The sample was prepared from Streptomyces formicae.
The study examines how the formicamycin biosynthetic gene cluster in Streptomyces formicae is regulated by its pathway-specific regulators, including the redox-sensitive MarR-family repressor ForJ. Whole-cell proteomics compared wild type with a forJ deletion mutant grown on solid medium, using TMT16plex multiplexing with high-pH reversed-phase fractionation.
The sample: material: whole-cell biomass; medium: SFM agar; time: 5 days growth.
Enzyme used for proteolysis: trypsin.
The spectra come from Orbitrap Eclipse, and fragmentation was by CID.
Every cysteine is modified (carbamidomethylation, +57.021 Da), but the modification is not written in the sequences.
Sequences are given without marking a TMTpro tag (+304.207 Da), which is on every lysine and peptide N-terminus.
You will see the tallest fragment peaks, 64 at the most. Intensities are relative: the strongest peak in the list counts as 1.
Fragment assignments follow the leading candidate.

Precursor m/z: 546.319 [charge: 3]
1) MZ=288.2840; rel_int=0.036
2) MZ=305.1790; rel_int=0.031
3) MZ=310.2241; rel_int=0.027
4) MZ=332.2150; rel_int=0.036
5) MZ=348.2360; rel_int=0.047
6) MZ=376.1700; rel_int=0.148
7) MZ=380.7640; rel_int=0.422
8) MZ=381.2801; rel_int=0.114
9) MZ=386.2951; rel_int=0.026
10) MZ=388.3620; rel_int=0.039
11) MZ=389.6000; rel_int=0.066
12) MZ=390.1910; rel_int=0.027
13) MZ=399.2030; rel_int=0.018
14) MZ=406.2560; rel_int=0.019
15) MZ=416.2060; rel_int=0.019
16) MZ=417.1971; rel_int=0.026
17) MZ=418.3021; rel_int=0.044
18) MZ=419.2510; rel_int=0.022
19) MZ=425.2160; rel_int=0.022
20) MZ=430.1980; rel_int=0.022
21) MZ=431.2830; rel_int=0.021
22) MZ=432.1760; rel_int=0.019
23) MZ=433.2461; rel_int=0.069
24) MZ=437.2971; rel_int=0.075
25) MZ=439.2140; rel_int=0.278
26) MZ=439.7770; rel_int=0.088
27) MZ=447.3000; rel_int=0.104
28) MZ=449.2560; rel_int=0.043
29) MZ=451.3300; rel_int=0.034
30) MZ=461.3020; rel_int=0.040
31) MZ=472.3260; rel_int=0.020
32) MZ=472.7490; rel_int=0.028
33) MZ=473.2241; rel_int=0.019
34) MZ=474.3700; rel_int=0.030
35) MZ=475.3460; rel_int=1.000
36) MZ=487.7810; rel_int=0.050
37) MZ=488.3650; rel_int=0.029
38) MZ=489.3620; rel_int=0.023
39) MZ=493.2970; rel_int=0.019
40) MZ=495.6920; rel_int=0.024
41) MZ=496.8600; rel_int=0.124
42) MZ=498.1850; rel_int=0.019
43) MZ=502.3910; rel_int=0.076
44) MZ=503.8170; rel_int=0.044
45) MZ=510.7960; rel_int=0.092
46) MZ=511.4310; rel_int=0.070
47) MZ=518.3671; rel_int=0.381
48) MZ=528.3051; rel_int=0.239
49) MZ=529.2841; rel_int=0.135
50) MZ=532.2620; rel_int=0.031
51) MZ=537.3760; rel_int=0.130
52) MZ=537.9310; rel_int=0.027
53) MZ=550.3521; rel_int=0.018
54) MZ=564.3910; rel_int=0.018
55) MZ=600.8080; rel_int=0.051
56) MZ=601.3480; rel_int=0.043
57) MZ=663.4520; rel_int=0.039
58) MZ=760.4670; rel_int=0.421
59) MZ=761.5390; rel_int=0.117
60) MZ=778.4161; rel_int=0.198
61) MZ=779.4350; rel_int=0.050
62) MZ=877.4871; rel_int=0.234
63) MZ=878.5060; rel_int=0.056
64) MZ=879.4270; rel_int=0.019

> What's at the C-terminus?
H = histidine.

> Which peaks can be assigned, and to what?
550.3521 → y5
332.2150 → y6(2+) +L
760.4670 → y7 +P
487.7810 → y9(2+) +DV
601.3480 → y12(2+) +AGV
778.4161 → b5
877.4871 → b6 +V
528.3051 → y10-H2O(2+)

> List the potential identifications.
MAGVDVPLLPLAH (0.99)